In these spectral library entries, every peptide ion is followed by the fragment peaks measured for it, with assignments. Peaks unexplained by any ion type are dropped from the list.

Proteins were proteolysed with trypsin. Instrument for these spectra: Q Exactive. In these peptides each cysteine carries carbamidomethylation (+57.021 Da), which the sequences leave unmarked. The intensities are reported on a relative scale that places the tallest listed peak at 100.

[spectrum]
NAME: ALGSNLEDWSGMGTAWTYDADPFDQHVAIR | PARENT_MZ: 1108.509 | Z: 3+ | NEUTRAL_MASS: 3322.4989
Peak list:
242.15 = 4 <b3+>
259.10 = 5 <internal GSN>
288.21 = 4 <y2+>
359.24 = 21 <y3+>
372.19 = 6 <internal LGSN>
425.22 = 4 <b5-H2O+>
426.20 = 10 <b5-NH3+>
443.23 = 8 <b5+>
458.31 = 9 <y4+>
539.28 = 8 <b6-NH3+>
541.79 = 35 <y9++>
556.31 = 8 <b6+>
595.37 = 11 <y5+>
599.31 = 4 <y10++>
634.83 = 3 <y11++>
668.33 = 4 <b7-NH3+>
685.36 = 5 <b7+>
692.34 = 4 <y12++>
723.43 = 25 <y6+>
773.87 = 4 <y13++>
800.38 = 6 <b8+>
824.40 = 7 <y14++>
838.46 = 9 <y7+>
917.43 = 5 <y15++>
952.95 = 4 <y16++>
985.53 = 5 <y8+>
986.47 = 4 <b9+>
1031.99 = 7 <y18++>
1073.49 = 3 <b10+>
1082.58 = 100 <y9+>
1126.02 = 8 <y20++>
1160.53 = 3 <y21-H2O++>
1169.53 = 13 <y21++>
1197.60 = 21 <y10+>
1262.58 = 8 <y22++>
1268.64 = 20 <y11+>
1320.10 = 8 <y23++>
1375.61 = 4 <y24-H2O++>
1383.67 = 23 <y12+>
1472.66 = 4 <b15-H2O+>
1473.64 = 4 <b15-NH3+>
1490.68 = 4 <b15+>
1546.73 = 22 <y13+>
1647.78 = 27 <y14+>
1833.86 = 14 <y15+>
1904.90 = 6 <y16+>
2062.98 = 4 <y18+>
Probability: 99%

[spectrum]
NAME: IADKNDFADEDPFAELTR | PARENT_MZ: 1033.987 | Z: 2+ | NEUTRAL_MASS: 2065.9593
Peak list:
175.12 = 19 <y1+>
244.13 = 26 <internal DK>
276.17 = 7 <y2+>
300.16 = 6 <b3+>
542.30 = 7 <b5+>
589.33 = 7 <y5+>
657.32 = 12 <b6+>
804.40 = 22 <b7+>
833.46 = 100 <y7+>
875.43 = 11 <b8+>
941.94 = 29 <y16++>
977.46 = 7 <y17++>
1024.99 = 10 <prec-H2O++>
1025.48 = 34 <prec-NH3++>
1077.53 = 25 <y9+>
1192.55 = 28 <y10+>
1234.53 = 23 <b11+>
1263.59 = 33 <y11+>
1410.66 = 27 <y12+>
1525.69 = 21 <y13+>
1639.75 = 33 <y14+>
Probability: 99%

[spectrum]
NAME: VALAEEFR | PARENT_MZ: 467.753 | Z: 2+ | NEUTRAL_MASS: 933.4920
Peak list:
72.08 = 41 <immonium V>
84.05 = 4 <immonium E-H2O>
86.10 = 100 <immonium L/I>
102.06 = 7 <immonium E>
120.08 = 8 <immonium F>
143.12 = 36 <a2+>
171.11 = 16 <b2+>
175.12 = 10 <y1+>
322.19 = 4 <y2+>
580.28 = 5 <y4+>
651.31 = 10 <y5+>
764.40 = 21 <y6+>
835.43 = 6 <y7+>
Probability: 98%

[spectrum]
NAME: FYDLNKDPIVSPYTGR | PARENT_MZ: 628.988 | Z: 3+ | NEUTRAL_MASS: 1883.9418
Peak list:
136.08 = 41 <immonium Y>
157.10 = 6 <internal SP-CO>
159.11 = 5 <internal VS-CO>
175.12 = 8 <y1+>
183.15 = 15 <internal PI-CO>
185.09 = 5 <internal SP>
187.11 = 5 <internal VS>
201.12 = 4 <internal DL-CO>
211.14 = 8 <internal PI>
229.12 = 3 <internal DL>
233.13 = 5 <internal PY-CO>
243.15 = 6 <internal NK>
261.12 = 3 <internal PY>
283.15 = 60 <a2+>
297.16 = 50 <y5++>
311.14 = 15 <b2+>
316.16 = 3 <y3-NH3+>
333.19 = 12 <y3+>
340.67 = 11 <y6++>
343.16 = 3 <internal DLN>
358.17 = 6 <internal NKD>
426.17 = 15 <b3+>
448.71 = 9 <b7++>
471.26 = 8 <internal DLNK>
496.25 = 26 <y4+>
497.24 = 13 <b8++>
576.28 = 6 <y5-NH3+>
593.31 = 85 <y5+>
653.30 = 5 <b5+>
662.33 = 4 <y6-H2O+>
663.32 = 5 <y6-NH3+>
680.34 = 100 <y6+>
761.40 = 3 <y7-H2O+>
779.41 = 96 <y7+>
781.40 = 9 <b6+>
787.92 = 6 <y14++>
878.41 = 12 <b7-H2O+>
892.49 = 5 <y8+>
896.42 = 41 <b7+>
989.55 = 36 <y9+>
993.47 = 16 <b8+>
1104.57 = 8 <y10+>
1106.56 = 22 <b9+>
Probability: 99%